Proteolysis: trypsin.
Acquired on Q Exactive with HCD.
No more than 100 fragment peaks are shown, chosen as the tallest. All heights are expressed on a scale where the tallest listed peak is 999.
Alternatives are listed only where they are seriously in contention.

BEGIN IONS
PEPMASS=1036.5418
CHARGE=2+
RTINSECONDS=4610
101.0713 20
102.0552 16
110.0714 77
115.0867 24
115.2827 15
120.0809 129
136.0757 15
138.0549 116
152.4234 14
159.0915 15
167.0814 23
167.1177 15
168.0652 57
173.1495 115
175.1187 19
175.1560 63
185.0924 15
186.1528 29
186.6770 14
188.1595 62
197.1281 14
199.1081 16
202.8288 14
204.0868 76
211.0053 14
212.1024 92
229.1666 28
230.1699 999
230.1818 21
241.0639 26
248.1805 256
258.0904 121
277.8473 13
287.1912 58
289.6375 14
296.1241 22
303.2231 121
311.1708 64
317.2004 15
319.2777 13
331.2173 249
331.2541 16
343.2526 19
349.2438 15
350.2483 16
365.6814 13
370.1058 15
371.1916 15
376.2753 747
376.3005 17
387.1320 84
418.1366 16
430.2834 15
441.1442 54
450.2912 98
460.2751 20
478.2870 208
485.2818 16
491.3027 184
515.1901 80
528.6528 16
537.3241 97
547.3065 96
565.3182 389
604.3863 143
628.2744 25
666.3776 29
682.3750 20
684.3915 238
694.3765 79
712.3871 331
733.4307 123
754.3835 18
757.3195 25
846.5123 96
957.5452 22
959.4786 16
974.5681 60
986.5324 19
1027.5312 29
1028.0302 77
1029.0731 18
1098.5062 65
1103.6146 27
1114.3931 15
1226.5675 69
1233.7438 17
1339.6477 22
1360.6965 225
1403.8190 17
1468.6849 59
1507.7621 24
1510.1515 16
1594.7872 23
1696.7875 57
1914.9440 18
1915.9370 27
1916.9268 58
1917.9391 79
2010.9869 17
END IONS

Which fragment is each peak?
376.2753 -> y1 +K(tmt) | 491.3027 -> y2 +D | 604.3863 -> y3 +I | 733.4307 -> y4 +E | 846.5123 -> y5 +L | 974.5681 -> y6 +Q | 1103.6146 -> y7 +E | 1360.6965 -> y9 +PC(cam) | 1507.7621 -> y10 +F | 754.3835 -> y10^2 | 1594.7872 -> y11 +S | 331.2173 -> b1 +(tmt)-T | 478.2870 -> b2 +F | 565.3182 -> b3 +S | 712.3871 -> b4 +F | 1098.5062 -> b7 +PC(cam)E | 1226.5675 -> b8 +Q | 1339.6477 -> b9 +L | 1468.6849 -> b10 +E | 1696.7875 -> b12 +ID | 957.5452 -> y6-NH3 | 460.2751 -> b2-H2O | 547.3065 -> b3-H2O | 694.3765 -> b4-H2O | 303.2231 -> a1 | 450.2912 -> a2 | 537.3241 -> a3 | 684.3915 -> a4 | 1027.5312 -> p-H2O^2 | 1028.0302 -> p-NH3^2 | 258.0904 -> internal PC(cam) | 371.1916 -> internal EQL | 387.1320 -> internal PC(cam)E | 418.1366 -> internal C(cam)EQ | 515.1901 -> internal PC(cam)EQ | 628.2744 -> internal PC(cam)EQL | 757.3195 -> internal PC(cam)EQLE | 101.0713 -> imm. Q | 102.0552 -> imm. E | 120.0809 -> imm. F | 230.1699 -> intact tag

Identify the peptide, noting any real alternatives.
(tmt)-TFSFPC(cam)EQLEIDK(tmt)
ID confidence: near certain, 99%
Alternatives: n/a

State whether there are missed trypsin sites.
It has none.

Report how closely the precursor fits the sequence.
The theoretical value, m/z 1036.5424, yields a relative error of -0.5 ppm.

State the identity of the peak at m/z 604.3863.
For m/z 604.3863, the assignment is y3: the last 3 residues (IDK), charge 1+.